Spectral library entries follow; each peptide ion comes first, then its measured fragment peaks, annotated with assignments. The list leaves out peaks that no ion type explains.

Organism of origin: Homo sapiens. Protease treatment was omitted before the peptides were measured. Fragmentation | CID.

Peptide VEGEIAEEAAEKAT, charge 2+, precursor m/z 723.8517
(319.1965,6) y3
(415.1810,3) b4
(448.2359,4) y4
(519.2728,4) y5
(528.2596,5) b5
(590.3109,4) y6
(599.3024,5) b6
(628.8032,16) b12²⁺
(664.3215,47) b13²⁺
(701.3454,4) y7-H2O
(714.8452,100) precursor-H2O²⁺
(848.3890,6) y8
(857.3828,7) b8
(901.4135,4) y9-H2O
(919.4383,11) y9
(928.4161,6) b9
(999.4697,9) b10
(1032.5208,6) y10
(1128.5035,24) b11
(1218.5741,9) y12
(1256.6061,8) b12
Posterior probability: 99%